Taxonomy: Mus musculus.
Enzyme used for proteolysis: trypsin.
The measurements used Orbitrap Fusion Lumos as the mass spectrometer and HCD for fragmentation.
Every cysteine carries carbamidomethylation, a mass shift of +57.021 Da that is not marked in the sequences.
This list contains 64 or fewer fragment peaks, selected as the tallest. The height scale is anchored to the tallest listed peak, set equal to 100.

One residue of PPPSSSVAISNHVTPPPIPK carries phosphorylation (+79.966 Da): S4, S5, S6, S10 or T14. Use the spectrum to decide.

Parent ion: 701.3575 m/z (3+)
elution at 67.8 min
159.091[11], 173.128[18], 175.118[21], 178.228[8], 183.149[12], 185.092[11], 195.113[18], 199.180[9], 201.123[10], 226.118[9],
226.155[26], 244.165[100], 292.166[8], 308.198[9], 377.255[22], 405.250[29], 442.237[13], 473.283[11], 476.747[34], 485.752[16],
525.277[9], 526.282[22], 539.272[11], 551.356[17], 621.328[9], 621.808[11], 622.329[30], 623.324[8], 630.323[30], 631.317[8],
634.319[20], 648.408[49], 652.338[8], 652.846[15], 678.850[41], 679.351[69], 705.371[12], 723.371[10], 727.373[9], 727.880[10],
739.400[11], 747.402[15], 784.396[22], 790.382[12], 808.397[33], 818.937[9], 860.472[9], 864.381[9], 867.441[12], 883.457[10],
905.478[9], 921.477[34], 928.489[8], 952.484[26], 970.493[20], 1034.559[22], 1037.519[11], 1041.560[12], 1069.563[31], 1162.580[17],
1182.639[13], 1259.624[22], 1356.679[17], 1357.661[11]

T14 is the site: PPPSSSVAISNHVT[+79.9663]PPPIPK. Ion(s) y8 at 928.489 and b11 at 1037.519: match for T14, no match for S10. b7 at 652.338, b8 at 723.371 and b11 at 1037.519 can be explained by T14 but not by S6. Checked against b8 at 723.371, y15 2+ at 818.937 and b11 at 1037.519: T14 fits, no fit for S5.

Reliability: confident
Assignments: [(244.165, "y2"), (551.356, "y5"), (648.408, "y6"), (928.489, "y8"), (818.937, "y15 2+"), (195.113, "b2"), (292.166, "b3"), (652.338, "b7"), (723.371, "b8"), (1037.519, "b11"), (226.155, "y2-H2O"), (1162.580, "y10-NH3"), (634.319, "b7-H2O"), (905.478, "b10-H2O"), (1356.679, "b14-H3PO4"), (678.850, "b14-H3PO4 2+"), (727.373, "b15-H3PO4 2+"), (308.198, "int. PPI"), (405.250, "int. PPPI"), (727.880, "b15-H3PO4 2+ iso1")]